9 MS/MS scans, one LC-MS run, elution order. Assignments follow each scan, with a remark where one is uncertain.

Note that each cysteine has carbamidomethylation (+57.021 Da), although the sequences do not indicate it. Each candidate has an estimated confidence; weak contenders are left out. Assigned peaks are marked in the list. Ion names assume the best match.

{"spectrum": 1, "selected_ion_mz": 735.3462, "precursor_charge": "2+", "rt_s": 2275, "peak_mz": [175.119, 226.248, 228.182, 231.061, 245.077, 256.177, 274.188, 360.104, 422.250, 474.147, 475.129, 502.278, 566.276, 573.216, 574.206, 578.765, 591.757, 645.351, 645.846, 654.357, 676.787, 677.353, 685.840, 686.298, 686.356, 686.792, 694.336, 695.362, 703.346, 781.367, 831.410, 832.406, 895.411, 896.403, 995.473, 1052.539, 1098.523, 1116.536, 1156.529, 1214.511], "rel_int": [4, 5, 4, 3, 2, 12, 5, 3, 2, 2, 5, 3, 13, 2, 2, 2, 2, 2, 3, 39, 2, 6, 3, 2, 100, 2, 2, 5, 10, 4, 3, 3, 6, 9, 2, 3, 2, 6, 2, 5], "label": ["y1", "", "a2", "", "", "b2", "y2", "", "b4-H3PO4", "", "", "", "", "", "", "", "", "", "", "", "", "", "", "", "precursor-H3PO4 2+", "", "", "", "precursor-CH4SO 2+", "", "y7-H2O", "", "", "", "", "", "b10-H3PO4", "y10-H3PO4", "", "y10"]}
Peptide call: RVPS(ph)TVAM(ox)EEVR (70%); else RVPST(ph)VAM(ox)EEVR (20%)
The doubt is over which residue is modified.
Likely co-fragmented peptide: DDENVNSQPFM(ox)R (2+), giving b2 231.061, b3 360.104, b4 474.147, y4 566.276, b5 573.216, y5 694.336, y6 781.367, y7 895.411

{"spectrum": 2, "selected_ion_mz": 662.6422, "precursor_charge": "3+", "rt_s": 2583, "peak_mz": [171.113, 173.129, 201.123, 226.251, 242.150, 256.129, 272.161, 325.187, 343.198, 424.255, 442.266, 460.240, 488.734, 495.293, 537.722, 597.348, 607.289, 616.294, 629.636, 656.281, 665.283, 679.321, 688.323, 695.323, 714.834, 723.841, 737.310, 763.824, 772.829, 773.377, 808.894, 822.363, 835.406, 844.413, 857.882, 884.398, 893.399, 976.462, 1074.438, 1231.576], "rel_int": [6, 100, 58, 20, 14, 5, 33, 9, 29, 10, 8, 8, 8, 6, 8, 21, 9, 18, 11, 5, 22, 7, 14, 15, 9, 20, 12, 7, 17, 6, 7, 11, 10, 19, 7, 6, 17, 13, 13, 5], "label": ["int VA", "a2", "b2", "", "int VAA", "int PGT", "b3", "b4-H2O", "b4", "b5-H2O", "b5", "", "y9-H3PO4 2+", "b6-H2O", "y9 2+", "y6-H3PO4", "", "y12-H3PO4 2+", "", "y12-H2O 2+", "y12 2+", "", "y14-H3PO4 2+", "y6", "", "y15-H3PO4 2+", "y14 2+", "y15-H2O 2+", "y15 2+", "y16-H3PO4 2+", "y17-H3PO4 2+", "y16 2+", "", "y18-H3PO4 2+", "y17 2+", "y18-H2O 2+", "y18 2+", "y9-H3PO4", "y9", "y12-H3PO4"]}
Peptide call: TVAAVAGSPGTPTT(ph)PGS(ph)ARK (75%); else TVAAVAGSPGTPT(ph)TPGS(ph)ARK (15%)
The doubt is over which residue is modified.

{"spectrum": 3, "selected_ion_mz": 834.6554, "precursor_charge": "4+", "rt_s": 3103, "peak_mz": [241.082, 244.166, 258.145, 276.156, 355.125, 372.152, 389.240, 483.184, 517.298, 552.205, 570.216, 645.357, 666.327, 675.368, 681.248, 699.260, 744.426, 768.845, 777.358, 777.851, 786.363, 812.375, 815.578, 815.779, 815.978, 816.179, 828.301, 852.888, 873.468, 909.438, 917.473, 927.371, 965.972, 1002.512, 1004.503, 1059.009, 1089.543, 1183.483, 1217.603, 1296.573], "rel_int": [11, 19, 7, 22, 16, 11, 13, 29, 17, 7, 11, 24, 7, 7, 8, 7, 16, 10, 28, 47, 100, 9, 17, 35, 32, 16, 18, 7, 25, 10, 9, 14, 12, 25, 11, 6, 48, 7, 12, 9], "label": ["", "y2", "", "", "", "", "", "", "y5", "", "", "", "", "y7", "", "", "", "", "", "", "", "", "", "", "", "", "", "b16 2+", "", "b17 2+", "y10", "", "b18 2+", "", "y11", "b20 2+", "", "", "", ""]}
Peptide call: TPAKPQSSTGTRS(ph)PNNLLGESQSGNAASSSVPK (35%); else T(ph)PAKPQSSTGTRSPNNLLGESQSGNAASSSVPK (30%); else TPAKPQS(ph)STGTRSPNNLLGESQSGNAASSSVPK (10%); else TPAKPQSS(ph)TGTRSPNNLLGESQSGNAASSSVPK (10%); else another sequence or form (15%)
The doubt is over which residue is modified.

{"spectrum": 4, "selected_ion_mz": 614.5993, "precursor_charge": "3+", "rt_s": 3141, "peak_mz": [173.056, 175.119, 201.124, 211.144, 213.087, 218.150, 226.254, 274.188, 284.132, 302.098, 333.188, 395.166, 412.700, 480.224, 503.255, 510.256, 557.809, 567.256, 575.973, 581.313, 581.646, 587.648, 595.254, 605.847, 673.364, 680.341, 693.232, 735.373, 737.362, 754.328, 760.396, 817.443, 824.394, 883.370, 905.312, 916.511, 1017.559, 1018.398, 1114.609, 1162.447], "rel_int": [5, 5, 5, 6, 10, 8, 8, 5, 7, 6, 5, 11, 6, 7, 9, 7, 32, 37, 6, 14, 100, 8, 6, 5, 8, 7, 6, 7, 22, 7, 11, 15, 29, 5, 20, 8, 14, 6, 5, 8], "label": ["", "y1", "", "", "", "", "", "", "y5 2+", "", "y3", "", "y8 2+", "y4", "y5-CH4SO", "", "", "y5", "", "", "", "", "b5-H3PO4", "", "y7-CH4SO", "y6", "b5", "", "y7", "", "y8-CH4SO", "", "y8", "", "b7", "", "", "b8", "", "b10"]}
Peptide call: KYS(ph)SM(ox)PDISGLSM(ox)SAR (45%); else KYSS(ph)M(ox)PDISGLSM(ox)SAR (35%); else KY(ph)SSM(ox)PDISGLSM(ox)SAR (15%)
The doubt is over which residue is modified.
Likely co-fragmented peptide: IPTVTIEQAQK (2+), giving b2 211.144, y7 817.443, y8 916.511, y9 1017.559, y10 1114.609

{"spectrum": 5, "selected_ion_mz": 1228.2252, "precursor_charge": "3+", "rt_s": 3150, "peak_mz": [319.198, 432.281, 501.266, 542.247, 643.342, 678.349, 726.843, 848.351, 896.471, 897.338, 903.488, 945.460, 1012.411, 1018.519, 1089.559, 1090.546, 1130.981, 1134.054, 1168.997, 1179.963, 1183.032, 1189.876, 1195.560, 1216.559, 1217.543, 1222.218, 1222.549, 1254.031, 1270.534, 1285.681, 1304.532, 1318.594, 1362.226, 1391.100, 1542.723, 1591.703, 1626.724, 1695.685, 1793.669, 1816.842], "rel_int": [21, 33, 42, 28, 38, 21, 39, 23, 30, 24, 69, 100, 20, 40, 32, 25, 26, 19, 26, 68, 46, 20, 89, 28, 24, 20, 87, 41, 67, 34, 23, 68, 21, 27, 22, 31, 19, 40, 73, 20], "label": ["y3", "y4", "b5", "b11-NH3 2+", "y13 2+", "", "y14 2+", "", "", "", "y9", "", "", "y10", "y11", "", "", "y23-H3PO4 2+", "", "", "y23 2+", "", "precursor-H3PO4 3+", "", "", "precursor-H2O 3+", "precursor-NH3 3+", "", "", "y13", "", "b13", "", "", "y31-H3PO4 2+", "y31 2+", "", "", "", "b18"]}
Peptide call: VSEGKPNEASTSMPTSNVNQGDS(ph)PVADGGKNDLATK (85%); else another sequence or form (15%)
Bond coverage: 10 of 35
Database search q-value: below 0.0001
Order not fixed by the main ion series: V1-K5, P6-M13, P14-V18, N19-D22, P24-V25, G28-D32, A34-K36

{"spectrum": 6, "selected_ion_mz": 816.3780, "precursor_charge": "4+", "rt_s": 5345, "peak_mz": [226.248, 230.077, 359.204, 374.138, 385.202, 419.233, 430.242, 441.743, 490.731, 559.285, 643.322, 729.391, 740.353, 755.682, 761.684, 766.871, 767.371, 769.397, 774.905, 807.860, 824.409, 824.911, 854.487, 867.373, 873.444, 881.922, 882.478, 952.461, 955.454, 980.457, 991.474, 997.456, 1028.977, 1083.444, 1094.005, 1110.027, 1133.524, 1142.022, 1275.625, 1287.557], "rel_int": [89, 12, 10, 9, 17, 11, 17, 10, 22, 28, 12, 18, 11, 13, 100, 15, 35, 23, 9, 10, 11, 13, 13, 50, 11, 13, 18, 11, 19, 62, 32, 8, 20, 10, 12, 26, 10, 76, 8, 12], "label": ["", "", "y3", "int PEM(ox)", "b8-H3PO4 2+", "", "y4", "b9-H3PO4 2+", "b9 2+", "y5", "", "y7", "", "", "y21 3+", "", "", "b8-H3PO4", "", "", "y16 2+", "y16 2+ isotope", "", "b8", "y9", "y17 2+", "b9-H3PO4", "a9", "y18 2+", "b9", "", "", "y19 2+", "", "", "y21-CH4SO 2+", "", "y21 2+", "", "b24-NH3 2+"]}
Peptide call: RASLS(ph)TGNIPEM(ox)FDGRPSFTEGSGLEASPR (40%); else RAS(ph)LSTGNIPEM(ox)FDGRPSFTEGSGLEASPR (35%); else RASLST(ph)GNIPEM(ox)FDGRPSFTEGSGLEASPR (15%)
The doubt is over which residue is modified.

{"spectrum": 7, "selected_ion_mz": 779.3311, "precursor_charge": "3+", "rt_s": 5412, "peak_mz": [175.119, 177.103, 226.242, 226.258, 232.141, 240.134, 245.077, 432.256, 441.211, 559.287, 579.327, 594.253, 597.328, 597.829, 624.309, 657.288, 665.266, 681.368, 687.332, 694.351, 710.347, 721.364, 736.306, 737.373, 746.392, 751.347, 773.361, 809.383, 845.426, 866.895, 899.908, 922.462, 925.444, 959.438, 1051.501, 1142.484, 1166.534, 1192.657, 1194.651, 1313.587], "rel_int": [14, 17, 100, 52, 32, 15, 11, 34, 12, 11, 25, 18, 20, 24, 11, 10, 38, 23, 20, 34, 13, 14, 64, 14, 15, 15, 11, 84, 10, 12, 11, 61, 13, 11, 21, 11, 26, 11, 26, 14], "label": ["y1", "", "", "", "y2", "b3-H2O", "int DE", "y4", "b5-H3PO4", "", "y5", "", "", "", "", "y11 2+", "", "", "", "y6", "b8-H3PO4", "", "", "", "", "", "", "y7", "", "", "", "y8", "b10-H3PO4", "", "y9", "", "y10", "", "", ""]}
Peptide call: ASVNS(ph)PTASQM(ox)DELDDFSIGR (70%); else AS(ph)VNSPTASQM(ox)DELDDFSIGR (15%); else ASVNSPT(ph)ASQM(ox)DELDDFSIGR (5%)
The doubt is over which residue is modified.

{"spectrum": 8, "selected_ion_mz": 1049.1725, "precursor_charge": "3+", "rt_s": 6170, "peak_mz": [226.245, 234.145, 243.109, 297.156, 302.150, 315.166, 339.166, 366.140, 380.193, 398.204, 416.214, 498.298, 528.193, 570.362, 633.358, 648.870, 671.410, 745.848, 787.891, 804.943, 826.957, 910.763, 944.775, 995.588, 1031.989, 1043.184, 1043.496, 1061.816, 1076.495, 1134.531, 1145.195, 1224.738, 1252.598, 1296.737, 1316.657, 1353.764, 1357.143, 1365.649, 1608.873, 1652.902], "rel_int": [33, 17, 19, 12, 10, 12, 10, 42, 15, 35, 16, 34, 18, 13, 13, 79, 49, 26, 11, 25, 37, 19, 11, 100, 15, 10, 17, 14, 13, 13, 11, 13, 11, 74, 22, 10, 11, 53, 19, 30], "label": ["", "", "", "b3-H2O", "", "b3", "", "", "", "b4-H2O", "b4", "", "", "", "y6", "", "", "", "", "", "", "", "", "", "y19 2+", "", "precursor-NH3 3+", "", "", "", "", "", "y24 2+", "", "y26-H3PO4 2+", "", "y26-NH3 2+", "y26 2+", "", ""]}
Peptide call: VNTTPESGPSIPQILHMINGSDGS(ph)PSSSKK (45%); else VNTTPESGPSIPQILHMINGS(ph)DGSPSSSKK (15%); else another sequence or form (40%)
The doubt is over which residue is modified.

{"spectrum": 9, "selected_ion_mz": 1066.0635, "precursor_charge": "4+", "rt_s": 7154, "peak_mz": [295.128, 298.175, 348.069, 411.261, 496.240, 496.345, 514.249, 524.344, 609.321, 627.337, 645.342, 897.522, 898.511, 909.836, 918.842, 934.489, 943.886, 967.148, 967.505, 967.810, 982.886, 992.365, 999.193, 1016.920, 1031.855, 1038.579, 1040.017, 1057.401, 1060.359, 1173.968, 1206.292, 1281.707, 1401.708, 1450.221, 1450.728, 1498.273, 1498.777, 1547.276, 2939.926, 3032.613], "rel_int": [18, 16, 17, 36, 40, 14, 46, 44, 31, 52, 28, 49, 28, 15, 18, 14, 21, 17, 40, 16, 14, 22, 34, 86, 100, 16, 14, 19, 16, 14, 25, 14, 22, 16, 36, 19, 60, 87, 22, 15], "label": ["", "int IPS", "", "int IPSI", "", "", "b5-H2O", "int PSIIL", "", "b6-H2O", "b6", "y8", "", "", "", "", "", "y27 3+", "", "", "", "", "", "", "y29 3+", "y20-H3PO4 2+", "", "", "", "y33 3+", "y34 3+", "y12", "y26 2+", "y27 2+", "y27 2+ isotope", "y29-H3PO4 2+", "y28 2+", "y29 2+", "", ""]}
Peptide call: SIETTIPSIILPPPPPGPLS(ph)PVTTAQKS(ph)PSSLPPSLSLQR (45%); else SIETTIPSIILPPPPPGPLS(ph)PVTTAQKSPSS(ph)LPPSLSLQR (5%); else another sequence or form (50%)
The doubt is over which residue is modified.

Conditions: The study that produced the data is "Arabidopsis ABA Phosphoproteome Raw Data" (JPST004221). Source organism: Arabidopsis thaliana. Conditions of this sample: strain: Col-0; genotype: wild type; material: shoot; treatment: abscisic acid (ABA); dose: 50 µM; time: 90 min; extract: phosphopeptide enrichment (HAMMOC). Proteins were digested with trypsin. Data were collected with HCD fragmentation on Q Exactive.